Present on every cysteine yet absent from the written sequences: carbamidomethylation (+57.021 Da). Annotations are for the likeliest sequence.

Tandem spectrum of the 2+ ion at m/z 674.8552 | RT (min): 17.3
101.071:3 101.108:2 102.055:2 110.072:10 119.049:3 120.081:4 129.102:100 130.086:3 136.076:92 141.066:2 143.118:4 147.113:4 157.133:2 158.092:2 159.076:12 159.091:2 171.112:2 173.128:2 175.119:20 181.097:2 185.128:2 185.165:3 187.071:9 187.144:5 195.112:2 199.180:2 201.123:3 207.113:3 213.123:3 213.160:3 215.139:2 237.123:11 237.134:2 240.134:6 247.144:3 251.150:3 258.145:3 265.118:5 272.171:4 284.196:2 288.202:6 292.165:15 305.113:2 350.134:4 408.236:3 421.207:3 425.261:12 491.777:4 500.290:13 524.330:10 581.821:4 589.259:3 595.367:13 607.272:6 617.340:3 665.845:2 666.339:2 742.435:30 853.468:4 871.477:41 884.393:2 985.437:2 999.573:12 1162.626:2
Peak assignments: 175.119 y1 +R, 288.202 y2 +L, 425.261 y3 +H, 524.330 y4 +V, 595.367 y5 +A, 742.435 y6 +F, 871.477 y7 +E, 999.573 y8 +K, 500.290 y8(2+), 1162.626 y9 +Y, 581.821 y9(2+), 617.340 y10(2+) +A, 187.071 b2 +DA, 350.134 b3 +Y, 607.272 b5 +KE, 158.092 y1-17, 408.236 y3-17, 853.468 y7-18, 491.777 y8-17(2+), 589.259 b5-18, 159.076 a2, 665.845 prec-18(2+), 666.339 prec-17(2+), 143.118 internal-AV-28, 171.112 internal-AV, 237.134 internal-VH, 240.134 internal-KE-18, 251.150 internal-HL, 258.145 internal-KE, 292.165 internal-YK, 421.207 internal-YKE, 101.108 imm. K, 102.055 imm. E, 110.072 imm. H, 120.081 imm. F, 136.076 imm. Y
Likeliest peptide: DAYKEFAVHLR
Estimated confidence: 0.99
Chemical formula: C62H93N17O17; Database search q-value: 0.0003

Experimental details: Proteins were digested with trypsin. Measured on Q Exactive (HCD).